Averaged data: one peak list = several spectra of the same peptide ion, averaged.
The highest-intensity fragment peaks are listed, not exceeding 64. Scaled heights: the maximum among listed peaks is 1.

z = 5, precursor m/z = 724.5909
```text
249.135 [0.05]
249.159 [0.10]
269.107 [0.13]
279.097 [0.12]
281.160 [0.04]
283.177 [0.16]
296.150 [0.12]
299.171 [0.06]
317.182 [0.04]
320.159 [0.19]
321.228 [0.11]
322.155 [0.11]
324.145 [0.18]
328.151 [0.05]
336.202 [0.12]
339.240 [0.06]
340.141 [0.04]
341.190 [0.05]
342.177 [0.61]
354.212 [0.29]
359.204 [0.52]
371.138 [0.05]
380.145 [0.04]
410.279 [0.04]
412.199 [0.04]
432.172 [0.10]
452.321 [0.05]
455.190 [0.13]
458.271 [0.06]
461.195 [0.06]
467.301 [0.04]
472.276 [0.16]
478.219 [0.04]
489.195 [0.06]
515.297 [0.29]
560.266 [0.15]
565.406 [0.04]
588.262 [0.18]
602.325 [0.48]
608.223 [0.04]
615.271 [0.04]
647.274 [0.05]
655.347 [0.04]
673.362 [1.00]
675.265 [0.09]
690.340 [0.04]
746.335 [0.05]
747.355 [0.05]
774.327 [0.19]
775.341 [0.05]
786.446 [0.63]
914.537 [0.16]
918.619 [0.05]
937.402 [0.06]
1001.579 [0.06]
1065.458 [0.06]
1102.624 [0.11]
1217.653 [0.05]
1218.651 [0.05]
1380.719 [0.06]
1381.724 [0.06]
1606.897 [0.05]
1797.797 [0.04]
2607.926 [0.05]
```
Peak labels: [(359.204, "y3 +PSR"), (458.271, "y4 +V"), (515.297, "y5 +G"), (602.325, "y6 +S"), (673.362, "y7 +A"), (786.446, "y8 +L"), (914.537, "y9 +K"), (1001.579, "y10 +S"), (1102.624, "y11 +T"), (1217.653, "y12 +D"), (1380.719, "y13 +Y"), (1606.897, "y15 +LI"), (320.159, "b3 +VGY"), (588.262, "b5 +MH"), (774.327, "b6 +W"), (937.402, "b7 +Y"), (1065.458, "b8 +Q"), (341.190, "y3-H2O"), (342.177, "y3-NH3"), (655.347, "y7-H2O"), (560.266, "a5"), (746.335, "a6"), (269.107, "int. MH"), (279.097, "int. YD"), (283.177, "int. KPG"), (296.150, "int. HW-CO"), (299.171, "int. TSK-H2O"), (317.182, "int. TSK"), (324.145, "int. HW"), (339.240, "int. PKL"), (354.212, "int. QKP"), (380.145, "int. YDT"), (410.279, "int. APKL"), (432.172, "int. YMH"), (452.321, "int. PKLL"), (455.190, "int. MHW"), (489.195, "int. GYMH"), (565.406, "int. PKLLI"), (615.271, "int. HWYQ"), (775.341, "b6 M+1"), (1218.651, "y12 M+1"), (1381.724, "y13 M+1")]
Candidate peptides:
1. VGYMHWYQQKPGKAPKLLIYDTSKLASGVPSR (99%)
Molecular formula: C167H260N44O44S
Calculated mass: 3617.9181 Da
Bonds covered: 17 of 31
Stretches of unproven order: V1-Y3, M4-H5, Q9-L17, P30-R32

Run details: The spectra were recorded with HCD fragmentation.